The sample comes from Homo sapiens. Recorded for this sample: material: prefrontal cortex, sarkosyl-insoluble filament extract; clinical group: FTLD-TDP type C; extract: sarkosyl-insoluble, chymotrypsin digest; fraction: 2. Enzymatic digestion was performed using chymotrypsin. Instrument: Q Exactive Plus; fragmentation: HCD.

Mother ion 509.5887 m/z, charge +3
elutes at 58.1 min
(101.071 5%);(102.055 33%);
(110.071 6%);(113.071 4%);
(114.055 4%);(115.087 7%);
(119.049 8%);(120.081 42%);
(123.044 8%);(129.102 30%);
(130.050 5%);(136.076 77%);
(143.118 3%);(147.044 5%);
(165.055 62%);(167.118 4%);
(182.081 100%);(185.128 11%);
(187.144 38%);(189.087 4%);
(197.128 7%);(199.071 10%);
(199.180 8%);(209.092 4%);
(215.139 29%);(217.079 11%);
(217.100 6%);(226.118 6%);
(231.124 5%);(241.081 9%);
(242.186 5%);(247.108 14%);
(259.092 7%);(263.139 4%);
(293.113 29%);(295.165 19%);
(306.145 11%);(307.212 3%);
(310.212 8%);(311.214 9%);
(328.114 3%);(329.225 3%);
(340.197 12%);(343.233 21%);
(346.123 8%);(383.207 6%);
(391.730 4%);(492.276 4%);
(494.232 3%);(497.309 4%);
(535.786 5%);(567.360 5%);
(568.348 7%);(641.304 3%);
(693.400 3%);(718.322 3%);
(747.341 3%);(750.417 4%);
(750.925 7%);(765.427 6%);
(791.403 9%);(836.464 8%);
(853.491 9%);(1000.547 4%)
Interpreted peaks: 182.081 [y1] | 242.186 [b2] | 343.233 [b3] | 497.309 [b5] | 568.348 [b6] | 391.730 [b8^2] | 853.491 [b9] | 1000.547 [b10] | 293.113 [y2-H2O] | 765.427 [b8-NH3] | 836.464 [b9-NH3] | 535.786 [b11-NH3^2] | 187.144 [internal-IT-CO] | 197.128 [internal-IT-H2O] | 215.139 [internal-IT] | 226.118 [internal-PGA] | 241.081 [internal-EE-H2O] | 259.092 [internal-EE] | 306.145 [internal-AFS] | 328.114 [internal-SEE-H2O] | 346.123 [internal-SEE] | 102.055 [immonium E] | 120.081 [immonium F] | 136.076 [immonium Y]
Peptide: KITPGAR[Deamidated]GAFSEEY (very likely, 90%)
Formula: C68H103N17O23 | Cleavages seen: 8 of 13 | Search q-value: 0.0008 | From protein: 2',3'-cyclic-nucleotide 3'-phosphodiesterase (CNP, P09543) | Neutral mass: 1525.744 Da